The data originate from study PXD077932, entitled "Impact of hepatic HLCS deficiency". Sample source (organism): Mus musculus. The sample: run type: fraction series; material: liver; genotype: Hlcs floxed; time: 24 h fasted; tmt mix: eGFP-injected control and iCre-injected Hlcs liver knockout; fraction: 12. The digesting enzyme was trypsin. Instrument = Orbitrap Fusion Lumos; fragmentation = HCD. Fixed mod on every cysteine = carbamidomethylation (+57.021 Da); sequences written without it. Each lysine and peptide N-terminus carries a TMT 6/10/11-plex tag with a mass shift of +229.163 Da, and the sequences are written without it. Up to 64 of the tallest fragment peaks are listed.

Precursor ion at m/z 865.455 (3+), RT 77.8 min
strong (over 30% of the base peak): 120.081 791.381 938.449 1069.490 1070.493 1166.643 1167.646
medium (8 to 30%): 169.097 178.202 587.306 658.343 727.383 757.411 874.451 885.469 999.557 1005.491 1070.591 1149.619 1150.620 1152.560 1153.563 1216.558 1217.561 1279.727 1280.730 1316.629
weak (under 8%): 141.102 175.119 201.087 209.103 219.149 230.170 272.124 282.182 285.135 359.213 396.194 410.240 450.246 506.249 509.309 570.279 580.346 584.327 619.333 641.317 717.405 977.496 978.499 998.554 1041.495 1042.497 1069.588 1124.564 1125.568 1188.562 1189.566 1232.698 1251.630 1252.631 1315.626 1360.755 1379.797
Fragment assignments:
mz,ion
1167.646,y10 iso1
1166.643,y10
120.081,F immonium
938.449,b6
1070.493,b7 iso1
791.381,b5
1069.490,b7
727.383,b5-CH4SO
1005.491,b7-CH4SO
1216.558,b8
1153.563,b8-CH4SO iso1
658.343,y5
874.451,b6-CH4SO
1152.560,b8-CH4SO
757.411,y6
169.097,internal-PA
885.469,y7
1150.620,y10-NH3 iso1
587.306,y4
1316.629,b9 iso1
999.557,y8 iso1
1149.619,y10-NH3
1279.727,y11
1070.591,y9 iso1
998.554,y8
1252.631,b9-CH4SO iso1
1069.588,y9
410.240,internal-PALQ
282.182,internal-IPA
1251.630,b9-CH4SO
506.249,b2
1315.626,b9
450.246,y3
359.213,b1
175.119,y1
1042.497,a7 iso1
141.102,internal-PA-CO
570.279,y4-NH3
230.170,cleaved tag
1041.495,a7
509.309,internal-PALQV
619.333,b3
580.346,internal-PALQVA
209.103,internal-AH
1188.562,a8
285.135,internal-HF
641.317,y5-NH3
First choice: EM[+15.9949]LGDFMFVIPALQVAHFQR (99%)
Formula: C117[13C]4H185N28[15N]O30S2; Explained intensity: 87%; Source protein: Pyrethroid hydrolase Ces2a (Ces2a, Q8QZR3); Protein positions: 408-427; Protein's organism: Mus musculus; Observed mass: 2593.343 Da; Order not shown by the fragments: G4-D5, F18-Q19